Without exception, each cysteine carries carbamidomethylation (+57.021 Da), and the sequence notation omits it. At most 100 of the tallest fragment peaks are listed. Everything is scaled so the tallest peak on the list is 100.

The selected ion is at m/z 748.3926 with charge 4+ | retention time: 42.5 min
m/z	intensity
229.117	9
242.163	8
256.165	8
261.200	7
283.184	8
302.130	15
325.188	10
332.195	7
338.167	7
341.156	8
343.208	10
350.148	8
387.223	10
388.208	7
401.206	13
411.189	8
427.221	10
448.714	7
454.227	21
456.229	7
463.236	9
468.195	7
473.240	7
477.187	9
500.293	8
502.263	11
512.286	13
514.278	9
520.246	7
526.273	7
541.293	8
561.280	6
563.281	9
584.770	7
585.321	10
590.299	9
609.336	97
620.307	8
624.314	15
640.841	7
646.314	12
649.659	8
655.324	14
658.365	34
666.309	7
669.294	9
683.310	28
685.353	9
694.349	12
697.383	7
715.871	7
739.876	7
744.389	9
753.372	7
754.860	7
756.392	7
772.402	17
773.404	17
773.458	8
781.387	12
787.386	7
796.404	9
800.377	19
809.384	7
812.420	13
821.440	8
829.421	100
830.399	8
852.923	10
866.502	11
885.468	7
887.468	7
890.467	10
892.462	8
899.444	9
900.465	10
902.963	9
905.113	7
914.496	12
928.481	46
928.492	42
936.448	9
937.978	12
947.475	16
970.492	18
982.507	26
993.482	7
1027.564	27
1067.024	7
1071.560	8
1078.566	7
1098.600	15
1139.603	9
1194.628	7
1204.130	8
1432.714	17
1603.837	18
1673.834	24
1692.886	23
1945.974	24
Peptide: LGTAEIESALVAHETVAEAAVVGYPHDIK, fairly high, 90%
Formula: C133H212N34O44; Monoisotopic mass: 2989.5397 Da; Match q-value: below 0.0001; From protein: Acetyl-coenzyme A synthetase (acsA, Q9A2I0); Location: 526-554; Organism: Caulobacter vibrioides
What each peak is:
- y4, 512.286
- y5, 609.336
- y6, 772.402
- y7, 829.421
- y8, 928.492
- y9, 1027.564
- y9++, 514.278
- y10, 1098.600
- y13++, 685.353
- b6, 585.321
- b17, 1692.886
- b20++, 982.507
- y10-NH3++, 541.293
- y12-H2O++, 640.841
- y23-H2O++, 1194.628
- b4-H2O, 325.188
- b5-H2O, 454.227
- b16-H2O, 1603.837
- b19-H2O++, 937.978
- b20-H2O, 1945.974
- int(VVG), 256.165
- int(PHD), 350.148
- int(IESA), 401.206

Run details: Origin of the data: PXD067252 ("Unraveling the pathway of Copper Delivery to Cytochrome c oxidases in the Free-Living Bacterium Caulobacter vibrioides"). Taxonomy: Caulobacter vibrioides NA1000. The sample: strain: NA1000; material: whole cells. Proteolysis was carried out with trypsin. Run on timsTOF Pro.